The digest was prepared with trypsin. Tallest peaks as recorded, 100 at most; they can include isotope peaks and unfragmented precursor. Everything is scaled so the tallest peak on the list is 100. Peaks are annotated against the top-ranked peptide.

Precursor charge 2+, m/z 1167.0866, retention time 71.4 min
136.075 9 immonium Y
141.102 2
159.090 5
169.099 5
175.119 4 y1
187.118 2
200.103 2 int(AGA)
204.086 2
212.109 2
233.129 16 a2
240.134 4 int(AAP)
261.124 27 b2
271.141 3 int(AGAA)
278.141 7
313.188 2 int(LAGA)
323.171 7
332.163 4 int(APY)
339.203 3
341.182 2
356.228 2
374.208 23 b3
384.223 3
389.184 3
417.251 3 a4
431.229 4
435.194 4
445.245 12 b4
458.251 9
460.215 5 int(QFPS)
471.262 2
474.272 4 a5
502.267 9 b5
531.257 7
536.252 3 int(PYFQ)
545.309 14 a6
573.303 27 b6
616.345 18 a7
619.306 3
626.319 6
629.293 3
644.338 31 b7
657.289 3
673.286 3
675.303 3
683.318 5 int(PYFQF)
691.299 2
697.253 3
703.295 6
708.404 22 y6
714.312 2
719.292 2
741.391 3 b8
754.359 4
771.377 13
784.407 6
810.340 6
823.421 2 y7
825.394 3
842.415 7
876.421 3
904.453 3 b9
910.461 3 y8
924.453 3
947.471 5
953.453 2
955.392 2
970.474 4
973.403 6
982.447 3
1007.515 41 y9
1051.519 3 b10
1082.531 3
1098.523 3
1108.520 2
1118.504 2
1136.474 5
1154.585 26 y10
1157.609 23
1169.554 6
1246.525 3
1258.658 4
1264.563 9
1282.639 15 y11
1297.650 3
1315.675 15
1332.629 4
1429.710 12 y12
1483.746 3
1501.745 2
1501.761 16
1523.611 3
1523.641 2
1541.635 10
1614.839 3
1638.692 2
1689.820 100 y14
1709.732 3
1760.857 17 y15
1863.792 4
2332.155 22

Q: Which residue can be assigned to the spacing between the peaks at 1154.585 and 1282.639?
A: Delta = 128.054; match: glutamine (Q) (residue mass 128.059).

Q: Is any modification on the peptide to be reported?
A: No modification to report.

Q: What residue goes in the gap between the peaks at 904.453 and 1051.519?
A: Subtraction gives 147.066, which matches the residue mass of phenylalanine (F) (147.068).

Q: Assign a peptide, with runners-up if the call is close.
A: PYLAGAAPYFQFPSDYGISLR
ID confidence: very high

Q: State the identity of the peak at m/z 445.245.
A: m/z 445.245 is identified as b4, representing the first 4 residues (PYLA), charge 1+.

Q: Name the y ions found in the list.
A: y1, y6, y7, y8, y9, y10, y11, y12, y14 and y15.